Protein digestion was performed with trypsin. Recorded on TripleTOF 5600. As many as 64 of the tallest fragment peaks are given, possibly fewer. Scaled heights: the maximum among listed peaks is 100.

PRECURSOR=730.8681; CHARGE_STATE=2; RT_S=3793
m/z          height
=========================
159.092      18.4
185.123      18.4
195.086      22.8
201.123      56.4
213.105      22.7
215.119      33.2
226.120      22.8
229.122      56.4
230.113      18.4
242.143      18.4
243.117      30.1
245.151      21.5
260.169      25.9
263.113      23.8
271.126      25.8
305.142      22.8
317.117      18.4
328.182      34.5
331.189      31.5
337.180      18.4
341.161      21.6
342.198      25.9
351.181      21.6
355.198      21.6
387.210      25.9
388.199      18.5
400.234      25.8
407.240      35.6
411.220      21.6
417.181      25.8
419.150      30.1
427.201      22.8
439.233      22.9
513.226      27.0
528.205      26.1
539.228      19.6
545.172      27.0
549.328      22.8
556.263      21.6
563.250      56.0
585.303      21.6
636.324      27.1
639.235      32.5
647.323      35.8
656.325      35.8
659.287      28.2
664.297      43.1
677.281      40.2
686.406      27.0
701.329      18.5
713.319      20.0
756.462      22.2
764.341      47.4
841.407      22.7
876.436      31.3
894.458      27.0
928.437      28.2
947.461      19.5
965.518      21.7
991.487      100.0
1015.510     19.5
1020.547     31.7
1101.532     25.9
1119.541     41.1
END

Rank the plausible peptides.
DLLQDIVTWDDK
Estimated confidence: very high

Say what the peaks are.
563.250 y4, 664.297 y5, 876.436 y7, 991.487 y8, 1119.541 y9, 229.122 b2, 342.198 b3, 585.303 b5, 1101.532 y9-18, 201.123 a2, 159.092 Imm-W